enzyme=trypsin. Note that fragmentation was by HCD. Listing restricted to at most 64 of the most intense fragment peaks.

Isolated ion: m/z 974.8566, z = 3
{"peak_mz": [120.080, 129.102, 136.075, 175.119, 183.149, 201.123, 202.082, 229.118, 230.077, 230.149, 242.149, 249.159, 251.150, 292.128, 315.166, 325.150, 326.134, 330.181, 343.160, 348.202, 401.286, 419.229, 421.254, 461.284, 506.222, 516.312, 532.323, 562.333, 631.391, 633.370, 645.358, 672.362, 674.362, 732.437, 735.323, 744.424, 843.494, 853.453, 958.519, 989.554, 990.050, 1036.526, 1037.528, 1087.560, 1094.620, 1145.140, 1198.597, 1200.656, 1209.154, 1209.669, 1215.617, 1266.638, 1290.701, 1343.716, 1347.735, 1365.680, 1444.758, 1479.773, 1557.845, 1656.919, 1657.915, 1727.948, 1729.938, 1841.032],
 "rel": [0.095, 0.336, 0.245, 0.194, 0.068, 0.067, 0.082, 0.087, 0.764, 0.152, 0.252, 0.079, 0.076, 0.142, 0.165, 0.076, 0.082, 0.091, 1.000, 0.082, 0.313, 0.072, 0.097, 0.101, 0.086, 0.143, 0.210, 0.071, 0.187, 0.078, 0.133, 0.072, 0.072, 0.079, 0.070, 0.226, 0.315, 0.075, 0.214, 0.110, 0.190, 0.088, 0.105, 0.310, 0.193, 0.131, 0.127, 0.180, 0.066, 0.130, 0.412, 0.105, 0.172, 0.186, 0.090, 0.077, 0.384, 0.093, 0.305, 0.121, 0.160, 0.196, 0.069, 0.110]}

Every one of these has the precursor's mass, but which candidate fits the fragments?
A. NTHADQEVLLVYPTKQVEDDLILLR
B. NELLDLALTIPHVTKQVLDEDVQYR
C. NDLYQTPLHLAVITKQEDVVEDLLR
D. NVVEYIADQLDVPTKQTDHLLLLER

Candidate C.

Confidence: very high
Peaks accounted for:
Y immonium: 136.075
y1: 175.119
internal DL-CO: 201.123
a2: 202.082
internal DL: 229.118
b2: 230.077
internal TK: 230.149
internal LH: 251.150
internal YQ: 292.128
a3: 315.166
b3-H2O: 325.150
b3-NH3: 326.134
b3: 343.160
internal PLH: 348.202
y3: 401.286
internal HLAV: 421.254
internal PLHL: 461.284
b4: 506.222
y4: 516.312
internal PLHLA: 532.323
internal PLHLAV: 631.391
y5: 645.358
y11++: 672.362
b6: 735.323
y6: 744.424
y7: 843.494
y8: 958.519
y17++: 989.554
y17++ M+1: 990.050
y9: 1087.560
y19++: 1094.620
y20++: 1145.140
y10-NH3: 1198.597
y21-NH3++: 1200.656
y10: 1215.617
b11: 1266.638
y22++: 1290.701
y11: 1343.716
y12: 1444.758
y13: 1557.845
y14: 1656.919
y14 M+1: 1657.915
y15: 1727.948
y16: 1841.032